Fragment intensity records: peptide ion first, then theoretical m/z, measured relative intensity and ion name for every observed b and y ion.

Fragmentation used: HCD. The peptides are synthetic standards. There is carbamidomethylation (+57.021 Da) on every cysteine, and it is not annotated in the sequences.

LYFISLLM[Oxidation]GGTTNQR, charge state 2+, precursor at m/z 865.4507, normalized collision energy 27
175.12,100 (y1)
277.15,639 (b2)
303.18,90 (y2)
417.22,140 (y3)
424.22,829 (b3)
497.24,40 (y9 2+)
518.27,170 (y4)
537.31,110 (b4)
553.78,60 (y10 2+)
597.30,80 (y11 2+)
619.32,130 (y5)
624.34,170 (b5)
653.84,120 (y12 2+)
676.34,210 (y6)
727.38,160 (y13 2+)
733.36,949 (y7)
737.42,210 (b6)
808.91,30 (y14 2+)
850.51,120 (b7)
880.39,989 (y8)
993.48,929 (y9)
997.54,70 (b8)
1054.56,40 (b9)
1106.56,380 (y10)
1193.59,999 (y11)
1306.68,230 (y12)
1453.75,110 (y13)

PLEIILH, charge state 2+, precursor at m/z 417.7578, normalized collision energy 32
156.08,999 (y1)
211.14,230 (b2)
269.16,490 (y2)
340.19,240 (b3)
382.24,120 (y3)
453.27,190 (b4)
495.33,70 (y4)
566.35,50 (b5)
624.37,110 (y5)
737.46,90 (y6)

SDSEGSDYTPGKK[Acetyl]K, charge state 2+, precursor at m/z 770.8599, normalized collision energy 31
147.11,70 (y1)
203.07,160 (b2)
290.10,130 (b3)
317.22,220 (y2)
419.14,30 (b4)
445.31,50 (y3)
476.16,60 (b5)
502.33,60 (y4)
533.28,30 (y9 2+)
561.79,140 (y10 2+)
563.19,20 (b6)
599.39,999 (y5)
626.31,70 (y11 2+)
669.83,280 (y12 2+)
678.22,60 (b7)
700.44,250 (y6)
727.34,40 (y13 2+)
841.28,30 (b8)
863.50,190 (y7)
942.33,60 (b9)
978.53,140 (y8)
1065.56,130 (y9)
1122.58,360 (y10)
1251.62,50 (y11)
1338.65,40 (y12)
1394.61,30 (b13)

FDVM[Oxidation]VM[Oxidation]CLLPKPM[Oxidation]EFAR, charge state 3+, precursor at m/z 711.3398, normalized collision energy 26
175.12,106 (y1)
263.10,500 (b2)
362.17,276 (b3)
383.68,53 (y6 2+)
447.73,53 (y7 2+)
496.26,457 (y8 2+)
509.21,266 (b4)
552.80,319 (y9 2+)
608.27,64 (b5)
609.34,128 (y10 2+)
689.35,372 (y11 2+)
755.31,32 (b6)
762.87,829 (y12 2+)
766.36,276 (y6)
812.41,999 (y13 2+)
885.92,819 (y14 2+)
894.45,42 (y7)
915.34,32 (b7)
935.46,340 (y15 2+)
991.50,468 (y8)
992.97,276 (y16 2+)
1028.42,53 (b8)
1104.59,74 (y9)
1141.51,32 (b9)
1217.67,53 (y10)

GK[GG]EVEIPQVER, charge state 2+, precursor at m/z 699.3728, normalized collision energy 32
175.12,100 (y1)
300.17,150 (b2)
304.16,50 (y2)
403.23,20 (y3)
429.21,170 (b3)
528.28,70 (b4)
628.34,999 (y5)
657.32,80 (b5)
670.86,50 (y10 2+)
741.43,340 (y6)
770.40,100 (b6)
870.47,539 (y7)
969.54,539 (y8)
1098.58,769 (y9)

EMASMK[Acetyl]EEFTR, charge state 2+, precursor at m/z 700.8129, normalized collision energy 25
261.09,280 (b2)
276.17,160 (y2)
332.13,170 (b3)
423.24,280 (y3)
426.22,160 (y6 2+)
491.74,280 (y7 2+)
535.25,250 (y8 2+)
552.28,330 (y4)
570.77,320 (y9 2+)
681.32,779 (y5)
851.43,999 (y6)
982.47,440 (y7)
1069.50,789 (y8)
1140.54,739 (y9)

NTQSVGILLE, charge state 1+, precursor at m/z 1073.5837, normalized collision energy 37
148.06,50 (y1)
216.10,999 (b2)
261.14,160 (y2)
344.16,390 (b3)
374.23,20 (y3)
431.19,400 (b4)
530.26,30 (b5)
587.28,170 (b6)
700.36,40 (b7)

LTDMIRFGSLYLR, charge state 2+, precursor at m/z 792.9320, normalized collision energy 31
175.12,529 (y1)
215.14,60 (b2)
288.20,50 (y2)
330.17,150 (b3)
451.27,30 (y3)
461.21,80 (b4)
506.29,40 (y8 2+)
562.83,30 (y9 2+)
628.35,999 (y10 2+)
651.38,40 (y5)
685.87,60 (y11 2+)
708.40,120 (y6)
730.39,100 (b6)
736.39,110 (y12 2+)
855.47,240 (y7)
1021.51,30 (b9)
1134.60,90 (b10)
1297.66,110 (b11)
1410.74,90 (b12)

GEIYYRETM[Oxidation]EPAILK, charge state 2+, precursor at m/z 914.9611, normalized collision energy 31
147.11,599 (y1)
187.07,120 (b2)
260.20,999 (y2)
300.16,240 (b3)
373.28,240 (y3)
463.22,40 (b4)
541.37,559 (y5)
580.26,40 (b9 2+)
644.78,200 (b10 2+)
693.31,200 (b11 2+)
728.82,280 (b12 2+)
782.38,80 (b6)
785.37,80 (b13 2+)
821.93,120 (y13 2+)
911.43,80 (b7)
1012.47,80 (b8)
1159.51,120 (b9)
1288.55,440 (b10)
1456.64,320 (b12)
1569.73,280 (b13)
1682.81,80 (b14)

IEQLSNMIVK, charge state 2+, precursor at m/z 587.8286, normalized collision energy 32
147.11,340 (y1)
243.13,789 (b2)
246.18,310 (y2)
346.19,30 (y6 2+)
359.27,150 (y3)
371.19,430 (b3)
402.74,30 (y7 2+)
466.77,40 (y8 2+)
484.28,40 (b4)
490.31,120 (y4)
531.29,40 (y9 2+)
604.35,190 (y5)
691.38,999 (y6)
804.46,779 (y7)
816.39,50 (b7)
932.52,779 (y8)
1061.57,320 (y9)

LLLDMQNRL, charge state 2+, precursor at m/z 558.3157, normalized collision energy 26
132.10,50 (y1)
227.18,519 (b2)
288.20,10 (y2)
331.18,30 (y5 2+)
340.26,40 (b3)
402.25,50 (y3)
445.23,150 (y7 2+)
455.29,40 (b4)
492.77,30 (b8 2+)
501.77,80 (y8 2+)
530.30,100 (y4)
661.35,200 (y5)
776.37,539 (y6)
889.46,999 (y7)
1002.54,120 (y8)